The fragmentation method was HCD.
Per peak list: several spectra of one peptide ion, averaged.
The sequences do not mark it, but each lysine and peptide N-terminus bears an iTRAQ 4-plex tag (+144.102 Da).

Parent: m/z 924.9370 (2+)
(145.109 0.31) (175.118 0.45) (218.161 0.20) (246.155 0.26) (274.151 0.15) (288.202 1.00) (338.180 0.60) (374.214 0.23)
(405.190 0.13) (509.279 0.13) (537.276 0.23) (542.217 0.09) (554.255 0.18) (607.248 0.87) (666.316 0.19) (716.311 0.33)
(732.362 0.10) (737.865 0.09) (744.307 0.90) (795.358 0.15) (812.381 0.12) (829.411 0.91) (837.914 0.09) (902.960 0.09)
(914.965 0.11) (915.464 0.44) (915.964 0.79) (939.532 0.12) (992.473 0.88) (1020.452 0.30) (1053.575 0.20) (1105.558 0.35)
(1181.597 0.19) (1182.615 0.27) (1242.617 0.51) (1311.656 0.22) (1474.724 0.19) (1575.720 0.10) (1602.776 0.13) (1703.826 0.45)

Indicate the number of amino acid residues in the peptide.
Residues: 14.

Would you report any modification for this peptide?
Nope.

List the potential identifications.
* EMSDHIYPSQNDIR (near certain)

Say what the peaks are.
y2 288.20; y7 829.41; b5 744.31; y8 992.47; b4 607.25; y10 1242.62; y1 175.12; y9 1105.56; a5 716.31; whole tag 145.11; b7 1020.45; a1 246.16; b1 274.15; b2 405.19; y7-NH3 812.38; y6 732.36; y13 1575.72; PSQND internal 542.22